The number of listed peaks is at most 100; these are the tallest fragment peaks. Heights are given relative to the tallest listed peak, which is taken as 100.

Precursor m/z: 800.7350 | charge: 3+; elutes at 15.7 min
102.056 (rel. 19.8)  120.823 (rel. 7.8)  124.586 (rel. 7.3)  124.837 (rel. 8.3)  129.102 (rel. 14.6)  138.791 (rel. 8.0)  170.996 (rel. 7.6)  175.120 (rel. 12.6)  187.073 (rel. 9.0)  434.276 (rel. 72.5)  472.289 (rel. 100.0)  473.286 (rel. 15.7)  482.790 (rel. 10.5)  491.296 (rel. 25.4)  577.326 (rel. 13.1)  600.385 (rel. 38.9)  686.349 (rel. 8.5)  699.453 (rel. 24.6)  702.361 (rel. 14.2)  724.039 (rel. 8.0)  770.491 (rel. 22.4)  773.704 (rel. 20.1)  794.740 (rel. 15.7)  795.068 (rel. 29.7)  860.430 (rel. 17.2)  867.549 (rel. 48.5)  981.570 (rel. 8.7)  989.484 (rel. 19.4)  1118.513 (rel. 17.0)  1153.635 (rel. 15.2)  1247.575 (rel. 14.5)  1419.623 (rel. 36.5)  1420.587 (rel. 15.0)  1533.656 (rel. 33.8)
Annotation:
472.289 → y4
434.276 → y8^2
867.549 → y8
600.385 → y5
1419.623 → b13
1533.656 → b14
795.068 → precursor-NH3^3
491.296 → y9^2
699.453 → y6
770.491 → y7
102.056 → immonium E
989.484 → b9
860.430 → b8
1118.513 → b10
794.740 → precursor-H2O^3
1153.635 → y11
1247.575 → b11
702.361 → b6
577.326 → y11^2
175.120 → y1
482.790 → y9-NH3^2
187.073 → int. GE
981.570 → y9
Putative IDs:
1. ARMLTETGEEEGDNPAVKPVTR - very strong
PTMs: none | Formula: C99H166N30O37S | Mass error: +3.4 ppm | Bonds covered: 12 of 21 | From protein: DNA-directed RNA polymerase subunit omega (rpoZ, A0A1M6BQE5) | Precursor neutral mass: 2399.183 Da | Order taken from the database: A1-E6, T7-G8, G12-D13, P19-T21

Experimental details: Species of origin: Desulfofundulus sp. TPOSR. The enzyme used for digestion was trypsin. Spectra from Orbitrap Exploris 480, fragmentation method HCD.